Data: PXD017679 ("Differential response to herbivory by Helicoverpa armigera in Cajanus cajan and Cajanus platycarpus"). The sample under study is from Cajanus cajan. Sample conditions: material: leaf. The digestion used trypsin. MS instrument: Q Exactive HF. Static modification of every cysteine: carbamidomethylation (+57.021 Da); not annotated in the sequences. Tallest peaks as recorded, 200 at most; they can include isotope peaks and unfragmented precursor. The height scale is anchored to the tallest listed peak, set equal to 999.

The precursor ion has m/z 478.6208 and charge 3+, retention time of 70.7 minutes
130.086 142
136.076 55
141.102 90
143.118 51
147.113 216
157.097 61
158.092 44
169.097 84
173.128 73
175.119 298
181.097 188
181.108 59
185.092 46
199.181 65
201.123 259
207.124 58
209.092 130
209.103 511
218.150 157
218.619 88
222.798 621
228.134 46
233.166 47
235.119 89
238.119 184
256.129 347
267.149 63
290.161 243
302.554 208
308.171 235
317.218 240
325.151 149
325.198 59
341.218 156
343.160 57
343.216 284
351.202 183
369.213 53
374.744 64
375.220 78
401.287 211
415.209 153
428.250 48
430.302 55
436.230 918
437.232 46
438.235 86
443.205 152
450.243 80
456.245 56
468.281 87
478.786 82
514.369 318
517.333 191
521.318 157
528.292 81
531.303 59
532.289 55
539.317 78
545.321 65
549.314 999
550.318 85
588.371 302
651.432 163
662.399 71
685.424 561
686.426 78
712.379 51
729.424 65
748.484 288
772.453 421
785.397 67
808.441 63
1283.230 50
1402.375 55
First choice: HAVQLLSPASIVAK
Probability: 99%
Lower-ranked matches: none found
PTMs: none; Precursor mass error: +0.3 ppm; Matched intensity: 63%; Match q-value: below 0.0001; Source protein: RuvB-like helicase (KK1_000356, A0A151SHI8); Species: Cajanus cajan; Neutral mass: 1432.841 Da; Residues whose order the peaks leave open: H1-A2
Fragment ions: 147.113 = y_1, 218.150 = y_2, 317.218 = y_3, 430.302 = y_4, 517.333 = y_5, 588.371 = y_6, 685.424 = y_7, 343.216 = y_7 2+, 772.453 = y_8, 209.103 = b_2, 308.171 = b_3, 436.230 = b_4, 218.619 = b_4 2+, 549.314 = b_5, 662.399 = b_6, 375.220 = b_7 2+, 130.086 = y_1-NH3, 201.123 = y_2-NH3, 290.161 = b_3-H2O, 531.303 = b_5-H2O, 532.289 = b_5-NH3, 181.108 = a_2, 521.318 = a_5, 141.102 = internal PA-CO, 157.097 = internal SP-CO, 169.097 = internal PA, 185.092 = internal SP, 228.134 = internal VQ, 238.119 = internal SPA-H2O, 256.129 = internal SPA, 341.218 = internal VQL, 343.160 = internal SPAS, 369.213 = internal LSPA, 468.281 = internal PASIV, 539.317 = internal PASIVA, 437.232 = b_4 M+1, 550.318 = b_5 M+1, 686.426 = y_7 M+1